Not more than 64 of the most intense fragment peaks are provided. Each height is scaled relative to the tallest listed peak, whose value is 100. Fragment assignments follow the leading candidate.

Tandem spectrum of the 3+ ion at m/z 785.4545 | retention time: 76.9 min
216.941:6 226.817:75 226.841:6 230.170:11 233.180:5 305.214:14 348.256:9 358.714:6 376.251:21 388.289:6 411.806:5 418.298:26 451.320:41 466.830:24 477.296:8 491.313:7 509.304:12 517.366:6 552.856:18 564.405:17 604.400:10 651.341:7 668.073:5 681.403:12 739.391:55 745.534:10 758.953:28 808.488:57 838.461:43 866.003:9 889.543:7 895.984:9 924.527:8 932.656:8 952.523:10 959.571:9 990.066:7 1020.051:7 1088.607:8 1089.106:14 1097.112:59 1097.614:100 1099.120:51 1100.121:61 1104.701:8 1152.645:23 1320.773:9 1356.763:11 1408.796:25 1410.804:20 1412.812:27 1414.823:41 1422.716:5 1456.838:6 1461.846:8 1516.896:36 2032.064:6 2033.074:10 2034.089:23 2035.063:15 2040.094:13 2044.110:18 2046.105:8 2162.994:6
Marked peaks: whole tag = 305.214, a1 = 348.256, b1 = 376.251, y1 = 451.320, y5^2 = 466.830, b2 = 477.296, y7^2 = 552.856, y2 = 564.405, b4 = 739.391, y11^2 = 758.953, y12^2 = 808.488, b5 = 838.461, y13^2 = 866.003, b14^2 = 895.984, y5 = 932.656, b15^2 = 952.523, y15^2 = 990.066, y7 = 1104.701, y9 = 1320.773, b11 = 1422.716, y11 = 1516.896
Candidates, best first:
1. [TMTpro]-ATFDVPVSEGDRLVLK[TMTpro], 0.99
Mods: a TMTpro tag on the N-terminus and a TMTpro tag on K16; Molecular formula: C94[13C]14H178N22[15N]4O31; Source protein: DUF4097 domain-containing protein (Bd2093, Q6MLC0); Protein positions: 26-41; Neutral mass: 2353.342 Da; Residues whose order the peaks leave open: P6-V7, S8-E9, G10-D11, R12-V14

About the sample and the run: Digested with trypsin. MS instrument: Orbitrap Fusion Lumos.